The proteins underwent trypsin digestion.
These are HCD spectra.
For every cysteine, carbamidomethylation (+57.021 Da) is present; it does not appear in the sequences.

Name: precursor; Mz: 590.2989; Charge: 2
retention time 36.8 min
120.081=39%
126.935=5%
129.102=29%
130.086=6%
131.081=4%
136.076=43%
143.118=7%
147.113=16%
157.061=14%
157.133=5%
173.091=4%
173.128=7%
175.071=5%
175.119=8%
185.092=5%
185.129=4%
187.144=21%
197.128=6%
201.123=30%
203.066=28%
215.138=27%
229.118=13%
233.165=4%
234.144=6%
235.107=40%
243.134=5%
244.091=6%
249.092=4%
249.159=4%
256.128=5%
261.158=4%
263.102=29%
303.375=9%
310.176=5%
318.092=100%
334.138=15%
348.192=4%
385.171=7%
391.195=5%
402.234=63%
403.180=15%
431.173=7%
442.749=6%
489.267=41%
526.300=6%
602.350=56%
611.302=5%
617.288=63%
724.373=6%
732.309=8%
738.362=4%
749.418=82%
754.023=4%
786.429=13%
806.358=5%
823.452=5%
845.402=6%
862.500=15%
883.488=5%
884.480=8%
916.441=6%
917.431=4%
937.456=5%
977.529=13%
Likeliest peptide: SDDLFLSPASK
P(correct): 99%
Molecular formula: C52H82N12O19; Calculated mass: 1178.5819 Da; Error: +1.1 ppm; Share of listed intensity explained: 58%; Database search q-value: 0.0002; Stretches of unproven order: S1-D2, P8-A9
Fragment annotation: 318.092 is b3 | 749.418 is y7 | 402.234 is y4 | 602.350 is y6 | 489.267 is y5 | 120.081 is immonium F | 201.123 is internal LS | 129.102 is y1-H2O | 203.066 is b2 | 147.113 is y1 | 862.500 is y8 | 403.180 is a4 | 977.529 is y9 | 229.118 is internal DL | 173.128 is internal LS-CO | 431.173 is b4 | 234.144 is y2 | 130.086 is y1-NH3 | 256.128 is internal SPA | 175.071 is a2 | 185.092 is internal SP | 233.165 is internal LF-CO | 348.192 is internal FLS | 261.158 is internal LF